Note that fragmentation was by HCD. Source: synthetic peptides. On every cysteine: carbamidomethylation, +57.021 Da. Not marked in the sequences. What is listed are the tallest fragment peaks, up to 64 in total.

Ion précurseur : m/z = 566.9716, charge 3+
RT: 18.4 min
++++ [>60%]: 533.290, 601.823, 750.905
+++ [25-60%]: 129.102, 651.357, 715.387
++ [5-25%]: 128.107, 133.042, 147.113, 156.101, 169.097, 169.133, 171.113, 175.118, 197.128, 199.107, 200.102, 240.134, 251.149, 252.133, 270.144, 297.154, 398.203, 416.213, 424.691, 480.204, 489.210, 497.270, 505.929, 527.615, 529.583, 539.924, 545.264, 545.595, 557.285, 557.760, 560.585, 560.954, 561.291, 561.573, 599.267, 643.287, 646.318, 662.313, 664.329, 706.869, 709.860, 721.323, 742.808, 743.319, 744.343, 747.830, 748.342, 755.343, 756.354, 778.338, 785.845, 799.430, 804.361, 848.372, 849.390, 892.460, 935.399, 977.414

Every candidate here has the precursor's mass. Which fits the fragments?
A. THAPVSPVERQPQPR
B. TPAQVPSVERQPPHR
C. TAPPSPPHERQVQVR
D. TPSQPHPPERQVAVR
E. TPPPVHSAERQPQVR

Choice B (TPAQVPSVERQPPHR). b and y ions that find a matching peak: 4 for A, 11 for B, 4 for C, 4 for D and 4 for E.

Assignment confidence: almost certain
Peak assignments:
- 601.823: y10^2
- 533.290: b10^2
- 750.905: y13^2
- 715.387: y12^2
- 651.357: y11^2
- 561.291: p-NH3^3
- 199.107: b2
- 171.113: a2
- 799.430: y14^2
- 169.133: internal VP-CO
- 169.097: internal PA
- 200.102: internal AQ
- 398.203: b4
- 175.118: y1
- 270.144: b3
- 297.154: internal PAQ
- 497.270: b5
- 197.128: internal VP
- 706.869: y12-NH3^2
- 252.133: b3-H2O
- 664.329: b7-NH3